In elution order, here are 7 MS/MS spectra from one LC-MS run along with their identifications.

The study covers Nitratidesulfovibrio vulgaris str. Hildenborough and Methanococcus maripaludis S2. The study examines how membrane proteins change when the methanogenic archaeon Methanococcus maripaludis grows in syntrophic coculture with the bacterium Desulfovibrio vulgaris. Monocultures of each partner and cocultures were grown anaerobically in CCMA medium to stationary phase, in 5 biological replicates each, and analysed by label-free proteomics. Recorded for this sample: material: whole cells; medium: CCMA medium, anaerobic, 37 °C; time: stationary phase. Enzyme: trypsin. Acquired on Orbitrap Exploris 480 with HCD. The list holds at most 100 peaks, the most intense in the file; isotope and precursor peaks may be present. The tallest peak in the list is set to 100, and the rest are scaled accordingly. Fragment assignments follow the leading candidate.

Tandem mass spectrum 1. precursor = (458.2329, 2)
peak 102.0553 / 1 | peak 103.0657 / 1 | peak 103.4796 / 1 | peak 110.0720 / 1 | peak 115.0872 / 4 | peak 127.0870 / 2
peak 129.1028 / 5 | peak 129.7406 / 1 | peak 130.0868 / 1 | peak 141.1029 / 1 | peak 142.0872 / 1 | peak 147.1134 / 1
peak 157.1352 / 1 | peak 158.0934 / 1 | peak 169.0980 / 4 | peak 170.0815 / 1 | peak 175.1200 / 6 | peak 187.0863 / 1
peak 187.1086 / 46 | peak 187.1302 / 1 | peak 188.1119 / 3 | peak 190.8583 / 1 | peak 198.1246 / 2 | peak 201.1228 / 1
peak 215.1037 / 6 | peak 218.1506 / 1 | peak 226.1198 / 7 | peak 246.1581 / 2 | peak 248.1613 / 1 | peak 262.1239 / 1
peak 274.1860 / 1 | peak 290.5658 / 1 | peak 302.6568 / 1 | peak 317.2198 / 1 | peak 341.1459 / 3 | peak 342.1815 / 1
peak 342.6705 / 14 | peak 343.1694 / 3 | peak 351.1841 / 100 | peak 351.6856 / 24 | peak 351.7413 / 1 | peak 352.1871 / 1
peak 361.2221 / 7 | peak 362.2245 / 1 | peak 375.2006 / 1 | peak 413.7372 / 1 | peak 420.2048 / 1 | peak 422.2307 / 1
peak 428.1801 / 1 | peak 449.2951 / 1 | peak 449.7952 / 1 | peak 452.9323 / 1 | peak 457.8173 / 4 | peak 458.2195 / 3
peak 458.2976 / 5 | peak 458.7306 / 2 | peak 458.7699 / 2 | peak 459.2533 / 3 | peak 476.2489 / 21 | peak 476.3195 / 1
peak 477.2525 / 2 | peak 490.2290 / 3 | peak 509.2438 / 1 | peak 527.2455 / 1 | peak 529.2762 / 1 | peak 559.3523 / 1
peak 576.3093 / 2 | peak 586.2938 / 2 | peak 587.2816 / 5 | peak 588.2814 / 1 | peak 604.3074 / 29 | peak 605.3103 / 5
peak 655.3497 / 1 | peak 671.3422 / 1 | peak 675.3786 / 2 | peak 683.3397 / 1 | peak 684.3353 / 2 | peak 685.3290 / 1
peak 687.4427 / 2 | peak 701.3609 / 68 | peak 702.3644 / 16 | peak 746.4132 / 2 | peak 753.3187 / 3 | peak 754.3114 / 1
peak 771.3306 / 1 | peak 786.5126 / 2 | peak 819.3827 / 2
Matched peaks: y1 +R at 175.1200, y2 +V at 274.1860, y3 +S at 361.2221, y4 +D at 476.2489, y5 +Q at 604.3074, y5^2 at 302.6568, y6 +P at 701.3609, y6^2 at 351.1841, b2 +DV at 215.1037, y1-NH3 at 158.0934, y5-H2O at 586.2938, y5-NH3 at 587.2816, y6-NH3 at 684.3353, y6-H2O^2 at 342.1815, y6-NH3^2 at 342.6705, a2 at 187.1086, internal PQ-CO at 198.1246, internal PQ at 226.1198, internal PQD at 341.1459, internal PQDS at 428.1801, internal PQDSV at 527.2455, a2 iso1 at 188.1119, y6-NH3^2 iso1 at 343.1694, y6^2 iso1 at 351.6856, y6^2 iso2 at 352.1871, y3 iso1 at 362.2245, y4 iso1 at 477.2525, y5-NH3 iso1 at 588.2814, y5 iso1 at 605.3103, y6 iso1 at 702.3644
Suggested sequence: DVPQDSVR
Confidence: almost certain
Also possible: n/a
Calculated monoisotopic mass: 914.4458 Da | Mass error: +6.0 ppm | Protein match: Translation initiation factor IF-3 (infC, Q728R6) | Neutral mass: 914.451 Da

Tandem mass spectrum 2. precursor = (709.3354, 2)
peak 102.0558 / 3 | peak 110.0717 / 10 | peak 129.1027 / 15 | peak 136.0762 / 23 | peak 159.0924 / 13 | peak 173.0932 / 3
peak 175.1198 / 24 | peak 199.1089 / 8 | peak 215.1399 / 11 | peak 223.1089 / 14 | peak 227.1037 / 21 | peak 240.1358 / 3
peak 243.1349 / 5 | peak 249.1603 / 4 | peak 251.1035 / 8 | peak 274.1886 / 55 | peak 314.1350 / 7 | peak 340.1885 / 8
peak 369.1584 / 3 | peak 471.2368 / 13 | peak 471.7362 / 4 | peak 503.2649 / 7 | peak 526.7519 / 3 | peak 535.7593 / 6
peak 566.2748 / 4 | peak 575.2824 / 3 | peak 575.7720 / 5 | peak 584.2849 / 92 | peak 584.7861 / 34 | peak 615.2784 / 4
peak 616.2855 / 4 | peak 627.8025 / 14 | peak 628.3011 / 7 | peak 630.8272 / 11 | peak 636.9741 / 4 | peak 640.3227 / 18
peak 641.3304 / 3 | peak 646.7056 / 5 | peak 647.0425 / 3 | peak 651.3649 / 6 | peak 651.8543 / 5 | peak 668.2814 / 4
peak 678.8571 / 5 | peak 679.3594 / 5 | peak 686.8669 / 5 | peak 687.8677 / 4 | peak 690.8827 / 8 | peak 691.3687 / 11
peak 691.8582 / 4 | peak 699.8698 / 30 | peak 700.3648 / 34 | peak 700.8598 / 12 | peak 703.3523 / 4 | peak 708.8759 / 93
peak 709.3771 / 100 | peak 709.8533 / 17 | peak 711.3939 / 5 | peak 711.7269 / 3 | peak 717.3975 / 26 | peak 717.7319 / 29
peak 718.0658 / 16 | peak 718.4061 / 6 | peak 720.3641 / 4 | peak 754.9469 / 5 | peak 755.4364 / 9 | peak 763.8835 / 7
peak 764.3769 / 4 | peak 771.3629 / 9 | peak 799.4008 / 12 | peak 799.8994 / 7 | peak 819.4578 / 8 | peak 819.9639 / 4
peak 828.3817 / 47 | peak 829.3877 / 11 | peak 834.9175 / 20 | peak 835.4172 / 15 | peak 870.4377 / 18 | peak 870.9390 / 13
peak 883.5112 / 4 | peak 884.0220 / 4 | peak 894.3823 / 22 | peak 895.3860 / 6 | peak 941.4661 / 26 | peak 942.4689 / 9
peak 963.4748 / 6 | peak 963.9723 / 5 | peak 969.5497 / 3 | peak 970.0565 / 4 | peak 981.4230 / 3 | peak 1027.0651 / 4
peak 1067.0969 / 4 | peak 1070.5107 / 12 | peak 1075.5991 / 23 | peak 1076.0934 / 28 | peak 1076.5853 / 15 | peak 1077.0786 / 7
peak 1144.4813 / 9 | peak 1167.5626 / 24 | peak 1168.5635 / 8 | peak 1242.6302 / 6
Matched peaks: y1 +R at 175.1198, y2 +V at 274.1886, y4 +ND at 503.2649, y5 +H at 640.3227, y6 +M at 771.3629, y7 +G at 828.3817, y8 +L at 941.4661, y8^2 at 471.2368, y9 +E at 1070.5107, y9^2 at 535.7593, y10 +P at 1167.5626, y10^2 at 584.2849, y11^2 +S at 627.8025, b2 +YS at 251.1035, b10 at 1144.4813, y9-H2O^2 at 526.7519, y10-H2O^2 at 575.2824, y10-NH3^2 at 575.7720, a2 at 223.1089, internal PE-CO at 199.1089, internal EL-CO at 215.1399, internal PE at 227.1037, internal EL at 243.1349, internal SPE at 314.1350, internal PEL at 340.1885, Imm-E at 102.0558, Imm-H at 110.0717, Imm-Y at 136.0762, y8^2 iso1 at 471.7362, y10^2 iso1 at 584.7861, y11^2 iso1 at 628.3011, y5 iso1 at 641.3304, y7 iso1 at 829.3877, y8 iso1 at 942.4689, y10 iso1 at 1168.5635
Suggested sequence: YSPELGMHNDVR
Confidence: almost certain
Also possible: n/a
Calculated monoisotopic mass: 1416.6456 Da | Mass error: +7.5 ppm | Protein match: Isethionate sulfite-lyase (iseG, Q727N1) | Neutral mass: 1416.656 Da

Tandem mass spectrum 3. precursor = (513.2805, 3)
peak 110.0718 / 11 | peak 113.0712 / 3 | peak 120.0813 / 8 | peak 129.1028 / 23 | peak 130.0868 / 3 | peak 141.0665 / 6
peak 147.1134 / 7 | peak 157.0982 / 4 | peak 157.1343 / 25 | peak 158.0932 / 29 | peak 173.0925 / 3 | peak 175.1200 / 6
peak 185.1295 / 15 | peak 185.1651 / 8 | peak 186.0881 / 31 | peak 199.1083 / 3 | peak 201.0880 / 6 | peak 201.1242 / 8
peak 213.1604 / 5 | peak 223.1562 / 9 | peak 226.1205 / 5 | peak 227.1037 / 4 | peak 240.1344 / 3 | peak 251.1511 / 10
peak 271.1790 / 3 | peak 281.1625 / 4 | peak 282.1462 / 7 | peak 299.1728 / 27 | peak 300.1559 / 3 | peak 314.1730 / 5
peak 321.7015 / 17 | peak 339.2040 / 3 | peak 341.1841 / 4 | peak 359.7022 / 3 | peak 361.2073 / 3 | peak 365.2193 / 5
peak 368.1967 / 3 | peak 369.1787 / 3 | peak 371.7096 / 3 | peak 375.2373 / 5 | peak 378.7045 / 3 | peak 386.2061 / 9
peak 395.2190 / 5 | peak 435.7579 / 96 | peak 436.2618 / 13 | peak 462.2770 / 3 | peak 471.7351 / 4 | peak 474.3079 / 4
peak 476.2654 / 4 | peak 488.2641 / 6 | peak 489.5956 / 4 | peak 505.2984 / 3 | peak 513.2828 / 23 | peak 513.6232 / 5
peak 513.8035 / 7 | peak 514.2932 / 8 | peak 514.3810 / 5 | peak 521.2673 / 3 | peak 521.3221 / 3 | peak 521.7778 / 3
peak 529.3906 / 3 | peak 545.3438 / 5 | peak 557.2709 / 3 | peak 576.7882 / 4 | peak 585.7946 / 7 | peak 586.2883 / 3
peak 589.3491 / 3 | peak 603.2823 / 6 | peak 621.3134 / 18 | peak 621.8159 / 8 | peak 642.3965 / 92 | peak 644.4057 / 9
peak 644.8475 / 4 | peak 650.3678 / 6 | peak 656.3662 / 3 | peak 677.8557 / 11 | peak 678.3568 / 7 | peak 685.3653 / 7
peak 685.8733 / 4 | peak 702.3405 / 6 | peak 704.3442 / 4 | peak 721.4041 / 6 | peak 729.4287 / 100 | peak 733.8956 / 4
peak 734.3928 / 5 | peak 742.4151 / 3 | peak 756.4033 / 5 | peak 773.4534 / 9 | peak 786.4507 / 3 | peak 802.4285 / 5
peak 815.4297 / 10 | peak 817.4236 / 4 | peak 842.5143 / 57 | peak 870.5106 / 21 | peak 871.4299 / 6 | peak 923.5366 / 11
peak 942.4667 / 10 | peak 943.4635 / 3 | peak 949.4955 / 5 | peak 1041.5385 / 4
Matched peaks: y1 +K at 147.1134, y4 +AFR at 521.3221, y5 +E at 650.3678, y6 +A at 721.4041, y6^2 at 361.2073, y11^2 at 685.3653, y12^2 +P at 733.8956, y12^3 at 489.5956, b4 at 488.2641, b6 +ES at 704.3442, b7 +I at 817.4236, y1-H2O at 129.1028, y1-NH3 at 130.0868, b5-H2O^2 at 300.1559, b8-NH3 at 871.4299, Imm-F at 120.0813, y11^2 iso1 at 685.8733, y12^2 iso1 at 734.3928
Suggested sequence: APYRESIAEAFRK
Confidence: highly likely
Also possible: n/a
Calculated monoisotopic mass: 1536.8049 Da | Mass error: +9.6 ppm | Protein match: Methylthioribose-1-phosphate isomerase (mtnA, Q72FX9) | Neutral mass: 1536.820 Da
Probably co-isolated: HLPQIFAKDHGFK, charge 3, m/z 513.28; its peaks: b2 at 251.1511, b4 at 476.2654, b5 at 589.3491, y7 at 802.4285, y8 at 949.4955

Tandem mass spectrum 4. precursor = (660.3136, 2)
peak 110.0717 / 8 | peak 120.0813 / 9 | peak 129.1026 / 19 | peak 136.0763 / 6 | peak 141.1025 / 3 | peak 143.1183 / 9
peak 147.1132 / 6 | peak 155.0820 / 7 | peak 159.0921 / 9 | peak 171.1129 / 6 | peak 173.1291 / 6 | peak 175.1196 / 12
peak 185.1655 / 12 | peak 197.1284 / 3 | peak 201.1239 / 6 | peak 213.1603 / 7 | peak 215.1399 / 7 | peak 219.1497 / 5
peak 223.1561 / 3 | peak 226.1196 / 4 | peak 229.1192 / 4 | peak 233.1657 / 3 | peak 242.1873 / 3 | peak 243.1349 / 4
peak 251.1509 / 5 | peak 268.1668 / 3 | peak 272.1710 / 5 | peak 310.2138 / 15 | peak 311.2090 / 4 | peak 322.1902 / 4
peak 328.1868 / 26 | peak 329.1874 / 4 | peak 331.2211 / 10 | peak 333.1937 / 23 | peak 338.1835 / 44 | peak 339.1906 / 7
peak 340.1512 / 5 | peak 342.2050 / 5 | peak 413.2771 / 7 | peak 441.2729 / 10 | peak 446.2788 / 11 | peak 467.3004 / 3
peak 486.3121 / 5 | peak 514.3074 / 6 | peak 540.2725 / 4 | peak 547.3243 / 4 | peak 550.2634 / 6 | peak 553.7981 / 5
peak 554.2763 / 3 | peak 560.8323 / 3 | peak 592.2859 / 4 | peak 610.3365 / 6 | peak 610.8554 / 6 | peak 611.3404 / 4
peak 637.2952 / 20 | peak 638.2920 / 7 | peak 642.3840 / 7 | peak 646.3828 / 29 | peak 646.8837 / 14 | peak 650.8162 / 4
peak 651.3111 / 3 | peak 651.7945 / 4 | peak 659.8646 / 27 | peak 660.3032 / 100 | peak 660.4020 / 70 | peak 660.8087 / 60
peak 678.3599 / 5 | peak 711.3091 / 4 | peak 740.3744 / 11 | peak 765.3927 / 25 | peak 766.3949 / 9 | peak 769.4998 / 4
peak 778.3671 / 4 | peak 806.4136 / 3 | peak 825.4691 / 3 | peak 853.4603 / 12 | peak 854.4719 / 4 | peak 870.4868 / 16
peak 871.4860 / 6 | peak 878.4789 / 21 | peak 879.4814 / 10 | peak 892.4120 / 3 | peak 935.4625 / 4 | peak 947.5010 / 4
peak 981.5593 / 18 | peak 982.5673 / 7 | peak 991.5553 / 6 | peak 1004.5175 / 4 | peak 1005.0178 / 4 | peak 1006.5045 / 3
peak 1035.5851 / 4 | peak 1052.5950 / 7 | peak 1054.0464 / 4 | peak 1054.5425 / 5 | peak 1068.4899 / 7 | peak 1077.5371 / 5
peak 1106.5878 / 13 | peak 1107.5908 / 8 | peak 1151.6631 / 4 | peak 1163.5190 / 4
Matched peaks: y1 +R at 175.1196, y2 +R at 331.2211, y8^2 at 540.2725, b3 +(pyro)-QEV at 340.1512, b6 +ANW at 711.3091, y4-NH3 at 592.2859, y5-NH3 at 778.3671, y6-NH3 at 892.4120, precursor-NH3^2 at 651.7945, Imm-Y at 136.0763, Imm-W at 159.0921
Suggested sequence: (pyro)-QEVANWYDRR
Confidence: highly likely
Also possible: n/a
Calculated monoisotopic mass: 1318.6054 Da | Mass error: +5.5 ppm | Protein match: LL-diaminopimelate aminotransferase (dapL, Q72BI1) | Neutral mass: 1318.613 Da
Probably co-isolated: VLDILKSPDYR, charge 2, m/z 659.88; its peaks: b2 at 213.1603, b3 at 328.1868, y2 at 338.1835, b4 at 441.2729, y4 at 550.2634, y5 at 637.2952, y6 at 765.3927, y7 at 878.4789, b9 at 981.5593, y8 at 991.5553, y9 at 1106.5878

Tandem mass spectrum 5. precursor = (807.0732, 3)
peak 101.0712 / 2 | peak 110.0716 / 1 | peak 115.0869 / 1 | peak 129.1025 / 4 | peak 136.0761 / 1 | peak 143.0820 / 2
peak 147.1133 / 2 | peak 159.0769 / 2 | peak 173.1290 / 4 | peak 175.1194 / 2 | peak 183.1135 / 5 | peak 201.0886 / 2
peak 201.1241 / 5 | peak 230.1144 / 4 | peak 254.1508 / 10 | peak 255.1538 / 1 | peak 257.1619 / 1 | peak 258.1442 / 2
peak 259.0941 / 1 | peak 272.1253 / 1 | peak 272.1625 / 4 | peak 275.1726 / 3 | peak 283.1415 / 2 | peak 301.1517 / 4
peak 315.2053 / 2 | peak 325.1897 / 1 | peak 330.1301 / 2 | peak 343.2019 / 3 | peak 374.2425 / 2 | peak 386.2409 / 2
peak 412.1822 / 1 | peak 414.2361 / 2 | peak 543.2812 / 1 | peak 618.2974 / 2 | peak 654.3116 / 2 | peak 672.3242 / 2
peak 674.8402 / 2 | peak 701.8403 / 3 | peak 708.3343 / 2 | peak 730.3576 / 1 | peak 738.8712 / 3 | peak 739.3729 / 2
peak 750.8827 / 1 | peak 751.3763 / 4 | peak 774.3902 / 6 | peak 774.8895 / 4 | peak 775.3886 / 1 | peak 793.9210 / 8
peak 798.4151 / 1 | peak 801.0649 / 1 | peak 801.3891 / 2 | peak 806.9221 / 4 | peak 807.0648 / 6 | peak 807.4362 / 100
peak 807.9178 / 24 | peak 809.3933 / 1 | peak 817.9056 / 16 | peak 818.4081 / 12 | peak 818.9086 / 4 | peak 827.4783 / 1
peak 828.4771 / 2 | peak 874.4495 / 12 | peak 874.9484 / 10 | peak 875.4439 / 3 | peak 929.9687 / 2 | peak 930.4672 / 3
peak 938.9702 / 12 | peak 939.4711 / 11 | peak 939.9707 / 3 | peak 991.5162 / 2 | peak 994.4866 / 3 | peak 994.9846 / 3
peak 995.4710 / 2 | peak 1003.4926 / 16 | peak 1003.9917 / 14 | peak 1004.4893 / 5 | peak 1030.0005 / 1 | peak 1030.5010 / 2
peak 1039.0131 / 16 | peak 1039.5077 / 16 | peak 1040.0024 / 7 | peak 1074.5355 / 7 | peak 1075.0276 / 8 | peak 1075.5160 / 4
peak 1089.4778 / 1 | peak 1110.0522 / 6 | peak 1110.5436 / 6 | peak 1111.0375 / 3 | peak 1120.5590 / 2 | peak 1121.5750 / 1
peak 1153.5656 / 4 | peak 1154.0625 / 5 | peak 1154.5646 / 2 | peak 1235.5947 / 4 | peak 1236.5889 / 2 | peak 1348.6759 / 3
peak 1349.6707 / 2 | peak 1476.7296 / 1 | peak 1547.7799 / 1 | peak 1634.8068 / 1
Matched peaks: y1 +K at 147.1133, y2 +Q at 275.1726, y3 +V at 374.2425, y9 at 991.5162, y10 +E at 1120.5590, y11 +D at 1235.5947, y11^2 at 618.2974, y12 +I at 1348.6759, y12^2 at 674.8402, y13 +Q at 1476.7296, y13^2 at 738.8712, y14 +A at 1547.7799, y14^2 at 774.3902, y15 +S at 1634.8068, y15^2 at 817.9056, y16^2 +L at 874.4495, y17^2 +E at 938.9702, y18^2 +E at 1003.4926, y19^2 +A at 1039.0131, y20^2 +A at 1074.5355, y21^2 +A at 1110.0522, y22^2 +S at 1153.5656, b2 +LS at 201.1241, b3 +A at 272.1625, b4 +A at 343.2019, b5 +A at 414.2361, b6 +E at 543.2812, b7 +E at 672.3242, y1-H2O at 129.1025, y2-H2O at 257.1619, y2-NH3 at 258.1442, y13-NH3^2 at 730.3576, y15-NH3^2 at 809.3933, y17-H2O^2 at 929.9687, y18-H2O^2 at 994.4866, y19-H2O^2 at 1030.0005, b2-H2O at 183.1135, b3-H2O at 254.1508, b4-H2O at 325.1897, b7-H2O at 654.3116, a2 at 173.1290, a4 at 315.2053, a5 at 386.2409, precursor-H2O^3 at 801.0649, precursor-NH3^3 at 801.3891, internal AA-CO at 115.0869, internal AA at 143.0820, internal SA at 159.0769, internal AE at 201.0886, internal SAA at 230.1144, internal EE at 259.0941, internal AAE at 272.1253, internal SAAA at 301.1517, internal AEE at 330.1301, Imm-Q at 101.0712, b3-H2O iso1 at 255.1538, y13^2 iso1 at 739.3729, y14^2 iso1 at 774.8895, y14^2 iso2 at 775.3886, y15^2 iso1 at 818.4081, y15^2 iso2 at 818.9086, y16^2 iso1 at 874.9484, y16^2 iso2 at 875.4439, y17-H2O^2 iso1 at 930.4672, y17^2 iso1 at 939.4711, y17^2 iso2 at 939.9707, y18-H2O^2 iso1 at 994.9846, y18^2 iso1 at 1003.9917, y18^2 iso2 at 1004.4893, y19-H2O^2 iso1 at 1030.5010, y19^2 iso1 at 1039.5077, y19^2 iso2 at 1040.0024, y22^2 iso1 at 1154.0625, y22^2 iso2 at 1154.5646, y11 iso1 at 1236.5889, y12 iso1 at 1349.6707
Suggested sequence: LSAAAEELSAQIDESSRGTEVQK
Confidence: almost certain
Also possible: n/a
Calculated monoisotopic mass: 2418.1874 Da | Mass error: +4.3 ppm | Protein match: Methyl-accepting chemotaxis protein (DVU_2295, Q729Q4) | Neutral mass: 2418.198 Da

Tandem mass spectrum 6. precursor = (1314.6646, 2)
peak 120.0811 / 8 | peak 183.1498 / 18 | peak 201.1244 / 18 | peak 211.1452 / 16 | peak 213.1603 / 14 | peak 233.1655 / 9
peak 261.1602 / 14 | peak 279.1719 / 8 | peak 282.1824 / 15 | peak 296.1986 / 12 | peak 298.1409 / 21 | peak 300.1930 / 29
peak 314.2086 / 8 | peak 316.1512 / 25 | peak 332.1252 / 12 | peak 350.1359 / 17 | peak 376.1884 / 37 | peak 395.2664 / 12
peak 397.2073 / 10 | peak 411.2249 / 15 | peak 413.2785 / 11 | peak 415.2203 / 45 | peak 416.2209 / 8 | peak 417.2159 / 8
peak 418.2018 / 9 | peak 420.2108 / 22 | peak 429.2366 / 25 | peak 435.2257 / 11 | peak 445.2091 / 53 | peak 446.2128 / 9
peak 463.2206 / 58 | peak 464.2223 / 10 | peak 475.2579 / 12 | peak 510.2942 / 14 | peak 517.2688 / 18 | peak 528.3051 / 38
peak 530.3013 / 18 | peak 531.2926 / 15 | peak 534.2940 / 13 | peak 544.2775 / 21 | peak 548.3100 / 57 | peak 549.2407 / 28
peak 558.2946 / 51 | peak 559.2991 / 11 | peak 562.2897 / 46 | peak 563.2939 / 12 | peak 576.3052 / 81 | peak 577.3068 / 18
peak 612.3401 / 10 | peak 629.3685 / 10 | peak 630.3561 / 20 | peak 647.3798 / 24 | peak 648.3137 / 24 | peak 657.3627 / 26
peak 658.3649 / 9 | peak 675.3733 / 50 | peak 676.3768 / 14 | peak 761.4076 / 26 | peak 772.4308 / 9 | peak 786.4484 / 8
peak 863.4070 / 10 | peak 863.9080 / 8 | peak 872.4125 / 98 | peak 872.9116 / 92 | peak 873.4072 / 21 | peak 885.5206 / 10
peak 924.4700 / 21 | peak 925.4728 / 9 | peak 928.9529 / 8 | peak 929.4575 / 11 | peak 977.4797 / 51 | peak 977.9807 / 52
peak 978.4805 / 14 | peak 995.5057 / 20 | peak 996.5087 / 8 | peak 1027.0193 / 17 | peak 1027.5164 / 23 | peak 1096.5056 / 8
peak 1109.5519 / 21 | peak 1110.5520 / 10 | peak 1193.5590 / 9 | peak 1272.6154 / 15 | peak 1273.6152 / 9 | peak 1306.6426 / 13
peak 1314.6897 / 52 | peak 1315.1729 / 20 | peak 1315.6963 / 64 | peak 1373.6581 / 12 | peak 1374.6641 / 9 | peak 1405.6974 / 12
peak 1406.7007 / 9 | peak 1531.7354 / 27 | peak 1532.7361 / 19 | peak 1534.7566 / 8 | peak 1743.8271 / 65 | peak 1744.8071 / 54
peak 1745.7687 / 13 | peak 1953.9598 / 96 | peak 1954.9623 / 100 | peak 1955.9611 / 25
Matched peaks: y4 at 420.2108, y7 +LVE at 761.4076, y8 +Y at 924.4700, y9 +A at 995.5057, y10 +N at 1109.5519, y11 +Y at 1272.6154, y12 +T at 1373.6581, y14 +GT at 1531.7354, y16 +PD at 1743.8271, y16^2 at 872.4125, y17^2 +L at 928.9529, y18 +P at 1953.9598, y18^2 at 977.4797, y19^2 +V at 1027.0193, b2 +LF at 261.1602, b3 +D at 376.1884, b4 +S at 463.2206, b5 +L at 576.3052, b6 +V at 675.3733, b7 +P at 772.4308, y16-H2O^2 at 863.4070, b4-H2O at 445.2091, b5-H2O at 558.2946, b6-H2O at 657.3627, a2 at 233.1655, a4 at 435.2257, a5 at 548.3100, a6 at 647.3798, internal PL-CO at 183.1498, internal SL at 201.1244, internal PL at 211.1452, internal LV at 213.1603, internal SLV-H2O at 282.1824, internal DSL-H2O at 298.1409, internal SLV at 300.1930, internal DSL at 316.1512, internal FDS-H2O at 332.1252, internal FDS at 350.1359, internal DSLV at 415.2203, Imm-F at 120.0811, internal DSLV iso1 at 416.2209, b4-H2O iso1 at 446.2128, b4 iso1 at 464.2223, b5-H2O iso1 at 559.2991, b5 iso1 at 577.3068, b6-H2O iso1 at 658.3649, b6 iso1 at 676.3768, y16-H2O^2 iso1 at 863.9080, y16^2 iso1 at 872.9116, y16^2 iso2 at 873.4072, y8 iso1 at 925.4728, y17^2 iso1 at 929.4575, y18^2 iso1 at 977.9807, y18^2 iso2 at 978.4805, y9 iso1 at 996.5087, y19^2 iso1 at 1027.5164, y10 iso1 at 1110.5520, y11 iso1 at 1273.6152, y12 iso1 at 1374.6641, y14 iso1 at 1532.7361, y18 iso1 at 1954.9623, y18 iso2 at 1955.9611
Suggested sequence: LFDSLVPLPDGTTYNAYLVEGSEK
Confidence: almost certain
Also possible: n/a
Calculated monoisotopic mass: 2627.3007 Da | Mass error: +5.3 ppm | Protein match: Metallo-beta-lactamase family protein (DVU_2014, Q72AI0) | Neutral mass: 2627.315 Da

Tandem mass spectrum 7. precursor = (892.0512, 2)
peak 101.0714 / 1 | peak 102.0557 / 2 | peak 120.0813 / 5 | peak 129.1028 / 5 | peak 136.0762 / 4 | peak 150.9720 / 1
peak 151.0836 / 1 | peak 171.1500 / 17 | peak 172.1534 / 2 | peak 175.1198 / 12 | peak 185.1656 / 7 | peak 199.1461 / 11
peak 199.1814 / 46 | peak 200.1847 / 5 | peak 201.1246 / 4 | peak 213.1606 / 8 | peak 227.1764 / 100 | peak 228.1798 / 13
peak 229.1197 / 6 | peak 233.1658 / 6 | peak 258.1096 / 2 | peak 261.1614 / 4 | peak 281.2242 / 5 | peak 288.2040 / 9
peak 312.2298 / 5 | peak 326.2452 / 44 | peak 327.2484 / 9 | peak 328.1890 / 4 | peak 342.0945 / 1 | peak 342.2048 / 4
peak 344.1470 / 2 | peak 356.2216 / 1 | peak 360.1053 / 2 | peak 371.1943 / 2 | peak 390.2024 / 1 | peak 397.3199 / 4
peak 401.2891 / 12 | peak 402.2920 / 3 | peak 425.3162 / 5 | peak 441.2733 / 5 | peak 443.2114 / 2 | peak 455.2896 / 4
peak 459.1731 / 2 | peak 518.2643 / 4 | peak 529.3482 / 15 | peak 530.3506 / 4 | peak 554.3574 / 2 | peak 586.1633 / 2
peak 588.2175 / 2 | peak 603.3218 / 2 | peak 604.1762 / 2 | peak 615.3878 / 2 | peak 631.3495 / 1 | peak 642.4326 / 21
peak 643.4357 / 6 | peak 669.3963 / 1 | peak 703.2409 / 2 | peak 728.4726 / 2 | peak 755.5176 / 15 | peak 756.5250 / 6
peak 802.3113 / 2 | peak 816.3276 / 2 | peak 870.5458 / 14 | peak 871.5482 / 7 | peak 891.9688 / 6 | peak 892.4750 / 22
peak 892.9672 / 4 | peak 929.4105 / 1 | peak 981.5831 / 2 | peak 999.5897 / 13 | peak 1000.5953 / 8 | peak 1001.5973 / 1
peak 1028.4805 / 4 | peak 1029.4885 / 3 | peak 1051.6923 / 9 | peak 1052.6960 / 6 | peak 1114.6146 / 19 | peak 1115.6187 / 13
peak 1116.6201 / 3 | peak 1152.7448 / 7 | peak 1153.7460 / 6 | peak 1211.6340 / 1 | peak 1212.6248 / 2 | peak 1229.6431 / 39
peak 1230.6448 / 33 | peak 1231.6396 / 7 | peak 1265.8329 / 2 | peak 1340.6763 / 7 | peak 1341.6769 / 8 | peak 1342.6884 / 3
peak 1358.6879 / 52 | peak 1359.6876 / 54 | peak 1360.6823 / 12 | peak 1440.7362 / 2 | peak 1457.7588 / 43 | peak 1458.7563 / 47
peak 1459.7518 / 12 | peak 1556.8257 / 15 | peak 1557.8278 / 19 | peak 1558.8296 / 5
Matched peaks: y5 at 615.3878, y6 +I at 728.4726, y9 +PLL at 1051.6923, y10 +T at 1152.7448, y11 +I at 1265.8329, b2 +FI at 261.1614, b3 +E at 390.2024, b4 +Q at 518.2643, b5 +I at 631.3495, y1-H2O at 129.1028, a2 at 233.1658, Imm-Q at 101.0714, Imm-E at 102.0557, Imm-F at 120.0813, y9 iso1 at 1052.6960, y10 iso1 at 1153.7460
Suggested sequence: FIEQITPLLIQLNIK
Confidence: highly likely
Also possible: n/a
Calculated monoisotopic mass: 1782.0655 Da | Mass error: +12.5 ppm | Protein match: NADP oxidoreductase, coenzyme F420-dependent (MMP1550, Q6LX04) | Neutral mass: 1782.088 Da